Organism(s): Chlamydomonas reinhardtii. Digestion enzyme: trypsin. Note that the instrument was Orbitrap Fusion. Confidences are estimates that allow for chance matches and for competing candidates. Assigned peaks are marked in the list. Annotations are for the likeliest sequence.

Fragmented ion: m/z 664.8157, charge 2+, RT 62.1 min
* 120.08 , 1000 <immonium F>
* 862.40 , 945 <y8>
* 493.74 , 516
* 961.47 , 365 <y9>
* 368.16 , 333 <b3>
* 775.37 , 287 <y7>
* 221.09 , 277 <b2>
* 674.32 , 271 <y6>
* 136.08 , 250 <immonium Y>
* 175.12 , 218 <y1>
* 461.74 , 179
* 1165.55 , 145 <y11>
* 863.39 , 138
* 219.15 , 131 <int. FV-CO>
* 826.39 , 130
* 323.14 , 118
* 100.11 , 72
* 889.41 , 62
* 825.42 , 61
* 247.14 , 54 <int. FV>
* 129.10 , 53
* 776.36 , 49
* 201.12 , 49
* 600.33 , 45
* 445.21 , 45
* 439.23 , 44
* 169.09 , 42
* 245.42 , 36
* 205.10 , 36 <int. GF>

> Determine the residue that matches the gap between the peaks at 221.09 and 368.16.
Observed 147.07, residue mass 147.07, matched to phenylalanine (F).

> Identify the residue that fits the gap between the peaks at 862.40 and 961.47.
With a residue mass of 99.07, valine (V) matches the gap of 99.07.

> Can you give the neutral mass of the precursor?
With 1.00728 as the proton mass, (m/z − 1.00728) × 2 = 1327.617 Da.

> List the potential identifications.
YGFVSTGNVNDR (0.99)

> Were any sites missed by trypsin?
No missed cleavages.